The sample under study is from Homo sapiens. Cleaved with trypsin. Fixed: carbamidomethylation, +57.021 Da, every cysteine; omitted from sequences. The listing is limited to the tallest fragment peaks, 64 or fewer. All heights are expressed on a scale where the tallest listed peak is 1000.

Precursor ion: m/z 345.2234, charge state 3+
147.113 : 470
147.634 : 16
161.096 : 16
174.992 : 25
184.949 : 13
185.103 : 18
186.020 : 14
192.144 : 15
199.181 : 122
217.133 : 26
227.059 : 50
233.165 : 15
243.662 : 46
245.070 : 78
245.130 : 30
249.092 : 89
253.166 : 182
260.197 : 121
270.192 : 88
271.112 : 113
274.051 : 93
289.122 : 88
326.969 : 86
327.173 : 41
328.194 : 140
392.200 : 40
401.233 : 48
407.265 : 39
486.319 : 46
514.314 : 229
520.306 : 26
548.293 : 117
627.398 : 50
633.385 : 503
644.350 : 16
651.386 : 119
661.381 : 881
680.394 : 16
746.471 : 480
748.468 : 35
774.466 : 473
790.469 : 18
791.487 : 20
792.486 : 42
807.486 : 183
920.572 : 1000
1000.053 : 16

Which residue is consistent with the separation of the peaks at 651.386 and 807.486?
The interval measures 156.100 and matches arginine (R), residue mass 156.101.

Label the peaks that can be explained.
y1 +K 147.11, y2 +L 260.20, y3 +F 407.27, y5 +PF 651.39, y6 +R 807.49, y7 +I 920.57, b3 2+ +IIR 192.14, b5 +PF 627.40, b6 +F 774.47, a2 199.18, a6 746.47, internal PF-CO 217.13, internal PF 245.13, internal IR 270.19, internal PFF 392.20, internal IRPF 514.31

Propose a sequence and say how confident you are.
IIRPFFLK
Probability: 0.99

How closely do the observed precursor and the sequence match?
Compared with the calculated m/z (345.2234), the error amounts to 0.0 ppm.

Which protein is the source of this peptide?
Receptor expression-enhancing protein 5 (REEP5, Q00765), residues 140 to 147.

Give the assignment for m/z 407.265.
The peak at m/z 407.265 is y3: the last 3 residues (FLK), charge 1+.

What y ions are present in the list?
y1, y2, y3, y5, y6 and y7.